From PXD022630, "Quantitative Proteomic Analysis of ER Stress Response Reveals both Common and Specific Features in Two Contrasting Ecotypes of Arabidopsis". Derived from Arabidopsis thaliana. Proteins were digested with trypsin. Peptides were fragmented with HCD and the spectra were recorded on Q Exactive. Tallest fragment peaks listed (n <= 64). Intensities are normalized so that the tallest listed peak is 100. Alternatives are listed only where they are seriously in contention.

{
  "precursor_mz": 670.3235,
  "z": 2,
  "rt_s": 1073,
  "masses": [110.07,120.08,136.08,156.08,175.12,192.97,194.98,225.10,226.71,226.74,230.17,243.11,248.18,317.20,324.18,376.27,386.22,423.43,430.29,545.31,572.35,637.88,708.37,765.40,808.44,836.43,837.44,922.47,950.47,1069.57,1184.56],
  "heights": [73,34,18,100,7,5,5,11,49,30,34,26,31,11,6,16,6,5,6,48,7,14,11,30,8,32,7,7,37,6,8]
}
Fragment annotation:
156.08 y1 +H
243.11 y2 +S
317.20 b1 +[+229.1629]-S
430.29 b2 +L
545.31 b3 +D
708.37 b4 +Y
765.40 b5 +G
836.43 b6 +A
950.47 b7 +N
1184.56 b9 +FS
225.10 y2-H2O
808.44 a6
922.47 a7
110.07 Imm-H
120.08 Imm-F
136.08 Imm-Y
230.17 intact tag
837.44 b6 iso1
Interpretation: [+229.1629]-SLDYGANFSH
Estimated probability: 0.99
Other possibilities: n/a
Molecular formula: C57[13C]4H87N14[15N]O19
Monoisotopic mass: 1338.6407 Da
Error: -6.2 ppm
Share of listed intensity explained: 73%
Backbone bonds with an ion: 9 of 9
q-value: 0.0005
Observed mass: 1338.632 Da
Specificity: one end was not made by the enzyme